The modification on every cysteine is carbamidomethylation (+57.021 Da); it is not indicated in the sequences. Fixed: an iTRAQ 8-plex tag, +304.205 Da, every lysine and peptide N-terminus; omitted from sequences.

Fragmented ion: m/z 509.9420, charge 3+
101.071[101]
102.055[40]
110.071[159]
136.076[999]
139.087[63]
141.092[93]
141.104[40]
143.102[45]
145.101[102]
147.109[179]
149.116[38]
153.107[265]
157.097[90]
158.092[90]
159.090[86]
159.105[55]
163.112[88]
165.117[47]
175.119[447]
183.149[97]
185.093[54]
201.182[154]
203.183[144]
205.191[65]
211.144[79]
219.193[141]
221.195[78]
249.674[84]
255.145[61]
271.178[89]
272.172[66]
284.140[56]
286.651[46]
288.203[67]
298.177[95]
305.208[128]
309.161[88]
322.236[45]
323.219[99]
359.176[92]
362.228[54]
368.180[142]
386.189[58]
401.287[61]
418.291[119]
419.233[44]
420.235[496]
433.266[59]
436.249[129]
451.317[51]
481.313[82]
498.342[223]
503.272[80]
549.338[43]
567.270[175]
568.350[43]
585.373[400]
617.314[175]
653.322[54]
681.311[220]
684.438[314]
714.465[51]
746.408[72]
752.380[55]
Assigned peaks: y1 +R = 175.119, y2 +I = 288.203, y3 +I = 401.287, y4 +P = 498.342, y4++ = 249.674, y5 +S = 585.373, y6 +V = 684.438, b1 +D = 420.235, b2 +M(+15.99) = 567.270, b3 +N = 681.311, y1-NH3 = 158.092, y2-NH3 = 271.178, y4-NH3 = 481.313, y5-NH3 = 568.350, b2-CH4SO = 503.272, a3 = 653.322, int. SP-CO = 157.097, int. PI-CO = 183.149, int. SP = 185.093, int. PI = 211.144, int. SPI = 298.177, imm. Y = 136.076
Potential peptides:
* DM(+15.99)NYVSPIIR [99%]
Elemental formula: C60[13C]7H110N17[15N]O20S; Theoretical neutral mass: 1526.8070 Da; Matched intensity: 54%; Bond coverage: 9 of 9; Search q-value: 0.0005; Precursor neutral mass: 1526.804 Da

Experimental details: The sample originates from Capra hircus. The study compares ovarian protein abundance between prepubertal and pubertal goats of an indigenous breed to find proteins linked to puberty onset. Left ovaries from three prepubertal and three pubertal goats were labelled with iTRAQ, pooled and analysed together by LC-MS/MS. Protease used: trypsin. Instrument: Q Exactive HF.